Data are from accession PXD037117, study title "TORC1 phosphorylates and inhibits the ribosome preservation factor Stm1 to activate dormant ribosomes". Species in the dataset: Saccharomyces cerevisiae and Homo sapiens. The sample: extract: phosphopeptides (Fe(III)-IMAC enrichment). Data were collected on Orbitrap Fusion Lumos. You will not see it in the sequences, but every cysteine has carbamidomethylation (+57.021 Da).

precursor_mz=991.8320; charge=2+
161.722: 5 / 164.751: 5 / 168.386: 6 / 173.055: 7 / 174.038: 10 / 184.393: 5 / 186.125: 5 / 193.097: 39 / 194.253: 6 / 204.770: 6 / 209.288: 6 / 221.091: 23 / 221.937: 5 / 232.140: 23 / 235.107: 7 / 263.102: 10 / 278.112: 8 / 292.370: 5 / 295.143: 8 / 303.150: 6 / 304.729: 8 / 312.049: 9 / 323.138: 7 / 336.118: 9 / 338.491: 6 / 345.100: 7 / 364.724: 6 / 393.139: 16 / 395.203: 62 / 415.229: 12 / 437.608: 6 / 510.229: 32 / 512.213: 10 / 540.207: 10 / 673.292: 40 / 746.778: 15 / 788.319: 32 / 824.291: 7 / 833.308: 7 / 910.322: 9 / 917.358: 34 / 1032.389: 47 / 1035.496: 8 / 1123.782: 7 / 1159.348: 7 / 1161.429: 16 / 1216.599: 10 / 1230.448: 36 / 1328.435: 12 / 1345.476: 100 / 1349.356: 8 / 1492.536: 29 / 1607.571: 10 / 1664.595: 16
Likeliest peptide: GYGDFDS[Phospho]EDEDYDYGR (0.99)
Molecular formula: C81H104N19O38P | Monoisotopic mass: 1981.6527 Da | Intensity explained: 76% | Cleavages seen: 13 of 15
Peak identities:
  232.140 y(2) +GR
  395.203 y(3) +Y
  510.229 y(4) +D
  673.292 y(5) +Y
  788.319 y(6) +D
  917.358 y(7) +E
  1032.389 y(8) +D
  1161.429 y(9) +E
  1328.435 y(10) +S[Phospho]
  221.091 b(2) +GY
  278.112 b(3) +G
  393.139 b(4) +D
  540.207 b(5) +F
  1230.448 y(10)-H3PO4
  1345.476 y(11)-H3PO4
  1492.536 y(12)-H3PO4
  746.778 y(12)-H3PO4^2+
  1607.571 y(13)-H3PO4
  1664.595 y(14)-H3PO4
  193.097 a(2)
  512.213 a(5)
  173.055 int. GD
  235.107 int. DF-CO
  263.102 int. DF
  336.118 int. YGD